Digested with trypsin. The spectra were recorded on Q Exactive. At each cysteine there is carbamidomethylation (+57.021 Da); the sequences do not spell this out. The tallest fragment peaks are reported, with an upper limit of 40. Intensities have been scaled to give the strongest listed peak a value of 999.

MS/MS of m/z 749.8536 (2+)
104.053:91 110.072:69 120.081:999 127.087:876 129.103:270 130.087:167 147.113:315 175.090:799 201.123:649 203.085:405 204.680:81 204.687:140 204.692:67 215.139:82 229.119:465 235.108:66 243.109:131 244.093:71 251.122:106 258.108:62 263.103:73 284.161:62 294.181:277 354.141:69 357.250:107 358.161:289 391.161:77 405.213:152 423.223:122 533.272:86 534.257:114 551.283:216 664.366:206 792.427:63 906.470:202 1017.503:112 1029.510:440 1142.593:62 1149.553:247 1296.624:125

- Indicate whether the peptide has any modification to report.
  Modifications to report: none.

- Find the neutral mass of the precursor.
  Evaluating 2 × (m/z − 1.00728) gives 1497.693 Da.

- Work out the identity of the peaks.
  - immonium M, 104.053
- immonium F, 120.081
- y1-H2O, 129.103
- y1-NH3, 130.087
- y1, 147.113
- a2, 175.090
- b2, 203.085
- internal FD-CO, 235.108
- internal QN, 243.109
- internal DQ, 244.093
- internal QE, 258.108
- internal FD, 263.103
- y2, 294.181
- internal FDQ, 391.161
- y3-H2O, 405.213
- y3, 423.223
- y4-H2O, 533.272
- y4-NH3, 534.257
- y4, 551.283
- y5, 664.366
- y6, 792.427
- y7, 906.470
- y8-NH3, 1017.503
- y9, 1149.553
- y10, 1296.624

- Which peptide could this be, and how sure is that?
  AMFDQNQIQEFK - high, 99%

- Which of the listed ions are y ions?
  y1, y2, y3, y4, y5, y6, y7, y9 and y10.

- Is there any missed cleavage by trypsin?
  Zero.